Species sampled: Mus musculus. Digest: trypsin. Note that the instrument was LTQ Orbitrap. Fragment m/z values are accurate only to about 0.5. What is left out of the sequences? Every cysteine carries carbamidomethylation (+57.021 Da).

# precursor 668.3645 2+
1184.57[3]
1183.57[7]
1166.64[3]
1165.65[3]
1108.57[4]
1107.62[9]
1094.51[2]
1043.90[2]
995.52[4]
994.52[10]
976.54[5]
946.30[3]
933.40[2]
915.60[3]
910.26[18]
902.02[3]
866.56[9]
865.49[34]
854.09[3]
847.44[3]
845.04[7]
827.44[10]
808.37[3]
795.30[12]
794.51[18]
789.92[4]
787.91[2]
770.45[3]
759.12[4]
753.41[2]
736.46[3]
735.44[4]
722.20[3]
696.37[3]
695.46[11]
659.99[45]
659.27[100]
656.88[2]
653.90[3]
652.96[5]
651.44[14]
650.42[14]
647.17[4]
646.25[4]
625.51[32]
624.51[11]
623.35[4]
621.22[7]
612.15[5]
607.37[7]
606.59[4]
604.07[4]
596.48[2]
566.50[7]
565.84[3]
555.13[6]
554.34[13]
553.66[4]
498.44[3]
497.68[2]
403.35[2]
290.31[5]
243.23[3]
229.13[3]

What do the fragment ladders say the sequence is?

Precursor m/z 668.3645 at 2+ works out to 1334.714 Da neutral mass.

The y ladder begins at 19.018 (water plus a proton) and is read from the C-terminus:
y2 290.31: +271.29 = perhaps D + R (order unknown)
y3 403.35: +113.04 = L/I
y5 695.46: +292.11 = perhaps E + Y (order unknown)
y7 865.49: +170.03 = perhaps A + V, or G + L/I (order unknown)
y8 994.52: +129.03 = E
y9 1107.62: +113.10 = L/I
From the last y ion to the intact peptide (MH+): 228.10 = perhaps D + L/I, or E + V, or M + P, or N + N (order unknown)

b-ion ladder, read starting at the N-terminus, from a single proton (1.007):
b2 229.13: +228.12 = perhaps D + L/I, or E + V, or M + P, or N + N (order unknown)
b ion 770.45: +541.32 = a gap that this step does not resolve
b ion 933.40: +162.95 = Y
b ion 1183.57: +250.17 = perhaps H + L/I, or S + Y (order unknown)
Beyond the last b ion, up to the whole peptide (MH+, less water): 134.14 = a gap that this step does not resolve

b 770.45 plus y 695.46 differs from the neutral mass plus two protons by 129.18 = E
b 1183.57 plus y 290.31 differs from the neutral mass plus two protons by 137.15 = H

Together the steps give (228.12 Da)LE(170.03 Da)EYLH(134.14 Da), with each open stretch written as its mass. L stands for leucine or isoleucine, which have the same mass.

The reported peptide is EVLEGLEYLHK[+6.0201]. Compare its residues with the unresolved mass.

The gap of 228.12 is EV, calculated 228.111.
The gap of 170.03 is GL, calculated 170.106.
The gap of 134.14 is K[+6.0201], calculated 134.115.
Its calculated mass is 1334.718 Da, and the precursor gives 1334.714.

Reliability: near certain, 99%
Identified fragments:
ion	m/z
parent-H2O 2+	659.27
y7	865.49
y9 2+	554.34
y5	695.46
y8	994.52
y9	1107.62
y7 M+1	866.56
b10	1183.57
y8-H2O	976.54
y2	290.31
y8 M+1	995.52
b6-H2O	623.35
y9 M+1	1108.57
b10-H2O	1165.65
y7-H2O	847.44
y5 M+1	696.37
b7	770.45
b2	229.13
b10-H2O M+1	1166.64
b10 M+1	1184.57
y3	403.35
b8	933.40